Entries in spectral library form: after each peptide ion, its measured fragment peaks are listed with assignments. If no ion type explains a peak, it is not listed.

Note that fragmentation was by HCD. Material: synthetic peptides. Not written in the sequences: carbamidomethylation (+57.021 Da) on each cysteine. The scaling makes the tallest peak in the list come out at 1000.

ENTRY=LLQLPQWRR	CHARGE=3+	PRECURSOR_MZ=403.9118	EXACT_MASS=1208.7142
|m/z|Rel. Int.|ion|
|-----|-----|-----|
|101.07|45|imm(Q)|
|112.09|161|imm(R-NH3)|
|157.11|60|y1-H2O|
|158.09|55|y1-NH3|
|159.09|48|imm(W)|
|175.12|703|y1|
|199.18|691|a2|
|214.15|617|internal LQ-CO|
|226.12|279|internal PQ|
|227.18|91|b2|
|242.15|443|internal LQ|
|363.20|401|y5-NH3 2+|
|371.71|1000|y5 2+|
|412.20|60|internal PQW|
|428.25|284|y6 2+|
|483.77|367|y7-NH3 2+|
|492.28|335|y7 2+|
|500.27|203|y3-NH3|
|517.30|54|y3|
|548.82|260|y8 2+|
|568.30|298|internal PQWR|
|628.33|241|y4-NH3|
|645.36|43|y4|
|725.38|785|y5-NH3|
|742.41|340|y5|
|838.47|109|y6-NH3|
|855.50|44|y6|
Conf.: firm, 99%

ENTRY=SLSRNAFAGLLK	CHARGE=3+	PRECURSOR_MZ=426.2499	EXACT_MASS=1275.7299
|m/z|Rel. Int.|ion|
|-----|-----|-----|
|120.08|153|imm(F)|
|129.10|70|y1-H2O|
|130.09|23|y1-NH3|
|147.11|64|y1|
|173.13|395|a2|
|201.12|77|b2|
|242.15|30|internal AGL|
|260.20|56|y2|
|306.17|23|b6-H2O 2+|
|315.17|24|b6 2+|
|420.24|20|prec-H2O 3+|
|429.22|24|internal SRNA|
|430.30|107|y4|
|495.30|17|y9 2+|
|501.34|178|y5|
|530.30|32|y10-NH3 2+|
|538.81|1000|y10 2+|
|558.30|25|b5|
|595.35|77|y11 2+|
|629.34|99|b6|
|648.41|57|y6|
|776.40|28|b7|
Conf.: firm, 99%

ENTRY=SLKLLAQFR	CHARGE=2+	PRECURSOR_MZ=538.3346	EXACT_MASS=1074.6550
|m/z|Rel. Int.|ion|
|-----|-----|-----|
|120.08|13|imm(F)|
|173.13|408|a2|
|175.12|64|y1|
|201.12|118|b2|
|242.19|76|internal LK|
|305.16|23|y2-NH3|
|311.21|18|b3-H2O|
|322.19|42|y2|
|329.22|81|b3|
|355.27|32|internal LKL|
|414.31|26|a4|
|424.29|118|b4-H2O|
|429.76|91|y7-NH3 2+|
|433.22|13|y3-NH3|
|438.28|687|y7 2+|
|442.30|352|b4|
|450.25|96|y3|
|494.82|51|y8 2+|
|504.26|14|y4-NH3|
|521.28|490|y4|
|527.39|18|a5|
|529.82|36|prec-NH3 2+|
|555.39|78|b5|
|617.34|15|y5-NH3|
|626.42|20|b6|
|634.37|943|y5|
|730.43|15|y6-NH3|
|747.45|1000|y6|
|858.52|15|y7-NH3|
|875.55|307|y7|
Conf.: firm, 99%

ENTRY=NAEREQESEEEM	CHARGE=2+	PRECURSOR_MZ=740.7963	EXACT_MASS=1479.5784
|m/z|Rel. Int.|ion|
|-----|-----|-----|
|102.06|153|imm(E)|
|104.05|42|imm(M)|
|150.06|386|y1|
|158.09|95|a2|
|186.09|151|b2|
|217.08|79|internal ES|
|241.08|118|internal EE-H2O|
|259.09|333|internal EE|
|261.09|755|y2-H2O|
|279.10|349|y2|
|315.13|49|b3|
|346.12|104|internal ESE|
|370.12|77|internal EEE-H2O|
|388.13|71|internal EEE|
|390.13|177|y3-H2O|
|408.14|162|y3|
|463.70|57|b8-H2O 2+|
|471.23|105|b4|
|472.71|67|b8 2+|
|475.17|207|internal ESEE|
|519.18|48|y4-H2O|
|528.22|249|b9-H2O 2+|
|537.19|42|y4|
|537.23|289|b9 2+|
|592.74|154|b10-H2O 2+|
|593.24|179|b10-NH3 2+|
|600.27|121|b5|
|601.75|895|b10 2+|
|606.21|52|y5-H2O|
|624.22|123|y5|
|648.26|47|y10 2+|
|657.27|232|b11-H2O 2+|
|657.76|244|b11-NH3 2+|
|666.27|734|b11 2+|
|728.33|339|b6|
|731.79|149|prec-H2O 2+|
|753.26|57|y6|
|840.35|49|b7-NH3|
|857.38|679|b7|
|926.39|35|b8-H2O|
|927.39|40|b8-NH3|
|944.41|387|b8|
|1055.44|43|b9-H2O|
|1056.43|55|b9-NH3|
|1073.45|798|b9|
|1166.47|51|y9|
|1185.47|62|b10-NH3|
|1202.49|1000|b10|
|1295.50|90|y10|
|1331.53|296|b11|
Conf.: firm, 99%

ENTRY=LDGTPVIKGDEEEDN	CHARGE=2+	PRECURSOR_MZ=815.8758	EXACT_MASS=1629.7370
|m/z|Rel. Int.|ion|
|-----|-----|-----|
|133.06|38|y1|
|229.12|101|b2|
|231.06|35|y2-NH3|
|248.09|107|y2|
|274.10|39|internal DGT|
|286.14|53|b3|
|359.12|27|y3-H2O|
|359.19|108|a4|
|369.18|180|b4-H2O|
|377.13|75|y3|
|387.19|547|b4|
|506.17|36|y4|
|565.30|35|b6-H2O|
|583.31|69|b6|
|613.79|22|y11-H2O 2+|
|614.27|66|y11-NH3 2+|
|622.79|298|y11 2+|
|673.31|25|y12 2+|
|678.38|57|b7-H2O|
|683.33|24|b13-H2O 2+|
|692.34|114|b13 2+|
|693.31|47|y13-NH3 2+|
|696.39|96|b7|
|701.82|78|y13 2+|
|740.85|78|b14-H2O 2+|
|749.85|399|b14 2+|
|759.34|21|y14 2+|
|790.23|21|y7-NH3|
|806.87|558|prec-H2O 2+|
|807.37|1000|prec-NH3 2+|
|824.49|54|b8|
|918.33|27|y8-NH3|
|935.36|165|y8|
|996.53|37|b10|
|1048.44|86|y9|
|1125.57|60|b11|
|1147.51|21|y10|
|1227.54|162|y11-NH3|
|1244.56|893|y11|
|1254.62|84|b12|
|1383.67|85|b13|
|1402.63|27|y13|
Conf.: firm, 99%